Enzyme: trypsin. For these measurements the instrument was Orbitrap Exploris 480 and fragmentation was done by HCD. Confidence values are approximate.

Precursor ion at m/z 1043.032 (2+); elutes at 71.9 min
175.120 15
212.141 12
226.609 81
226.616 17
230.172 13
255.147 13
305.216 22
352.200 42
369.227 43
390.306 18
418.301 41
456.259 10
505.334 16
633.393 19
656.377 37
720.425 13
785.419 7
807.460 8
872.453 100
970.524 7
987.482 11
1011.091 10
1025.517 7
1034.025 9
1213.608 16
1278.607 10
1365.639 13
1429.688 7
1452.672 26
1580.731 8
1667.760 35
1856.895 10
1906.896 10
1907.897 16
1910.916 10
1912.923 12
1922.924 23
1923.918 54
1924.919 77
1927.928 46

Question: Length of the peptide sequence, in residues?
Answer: Number of residues: 16.

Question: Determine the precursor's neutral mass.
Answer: 2084.049 Da, the result of (m/z minus 1.00728) times 2.

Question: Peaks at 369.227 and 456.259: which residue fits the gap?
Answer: The residue mass of serine (S) is 87.032, which matches the gap of 87.032.

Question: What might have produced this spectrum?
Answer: [TMTpro]-LSQSSYQDSESLSPPR - very strong

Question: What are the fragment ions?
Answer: 872.453 -> y8, 369.227 -> y3, 352.200 -> y3-NH3, 418.301 -> b1, 656.377 -> y6, 1667.760 -> y15, 1452.672 -> y13, 305.216 -> intact tag, 633.393 -> b3, 390.306 -> a1, 1213.608 -> b8, 505.334 -> b2, 175.120 -> y1, 1365.639 -> y12, 255.147 -> y2-NH3, 720.425 -> b4, 987.482 -> y9, 456.259 -> y4, 1278.607 -> y11, 1034.025 -> parent-H2O^2, 807.460 -> b5, 1580.731 -> y14, 970.524 -> b6, 1429.688 -> b10, 785.419 -> y7

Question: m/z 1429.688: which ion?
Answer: The peak at m/z 1429.688 comes from b10, that is, the first 10 residues (LSQSSYQDSE), charge 1+.

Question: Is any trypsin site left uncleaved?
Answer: No.

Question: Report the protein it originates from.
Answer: Lamina-associated polypeptide 2, isoforms alpha/zeta (Tmpo, Q61033), residues 410 to 425.

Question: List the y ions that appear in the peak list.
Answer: y1, y3, y4, y6, y7, y8, y9, y11, y12, y13, y14 and y15.